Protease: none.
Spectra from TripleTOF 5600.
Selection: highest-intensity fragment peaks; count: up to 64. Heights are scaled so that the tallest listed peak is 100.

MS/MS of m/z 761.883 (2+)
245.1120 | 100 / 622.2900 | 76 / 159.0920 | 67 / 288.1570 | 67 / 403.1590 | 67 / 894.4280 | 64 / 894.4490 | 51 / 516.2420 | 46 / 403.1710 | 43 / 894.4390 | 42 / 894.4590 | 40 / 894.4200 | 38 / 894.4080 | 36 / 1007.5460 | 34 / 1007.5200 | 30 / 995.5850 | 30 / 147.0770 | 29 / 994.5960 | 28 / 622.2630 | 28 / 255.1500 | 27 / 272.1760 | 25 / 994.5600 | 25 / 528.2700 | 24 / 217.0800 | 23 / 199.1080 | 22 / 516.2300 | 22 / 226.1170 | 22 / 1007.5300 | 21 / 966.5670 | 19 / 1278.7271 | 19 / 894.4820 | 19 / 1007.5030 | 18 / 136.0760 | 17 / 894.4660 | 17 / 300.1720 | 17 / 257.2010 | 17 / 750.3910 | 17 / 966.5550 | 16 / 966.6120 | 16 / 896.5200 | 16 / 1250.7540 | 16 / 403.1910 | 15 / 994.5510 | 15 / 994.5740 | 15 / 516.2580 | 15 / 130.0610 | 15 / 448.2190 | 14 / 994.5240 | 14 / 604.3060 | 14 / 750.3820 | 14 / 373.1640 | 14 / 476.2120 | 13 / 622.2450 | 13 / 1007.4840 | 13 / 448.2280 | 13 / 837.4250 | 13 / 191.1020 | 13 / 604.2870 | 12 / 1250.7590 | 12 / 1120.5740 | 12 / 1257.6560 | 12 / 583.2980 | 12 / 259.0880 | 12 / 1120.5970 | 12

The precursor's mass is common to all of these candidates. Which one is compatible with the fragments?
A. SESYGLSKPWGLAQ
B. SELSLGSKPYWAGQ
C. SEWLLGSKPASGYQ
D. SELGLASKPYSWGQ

Selected: C, SEWLLGSKPASGYQ. b and y ions matched in the spectrum: 2 for A, 2 for B, 10 for C and 2 for D.

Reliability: 99%
Peak identities: 147.0770 = y1 | 622.2900 = y6 | 750.3820 = y7 | 837.4250 = y8 | 894.4280 = y9 | 1007.5200 = y10 | 1120.5970 = y11 | 217.0800 = b2 | 403.1590 = b3 | 516.2420 = b4 | 476.2120 = internal-PASGY | 136.0760 = imm(Y) | 159.0920 = imm(W)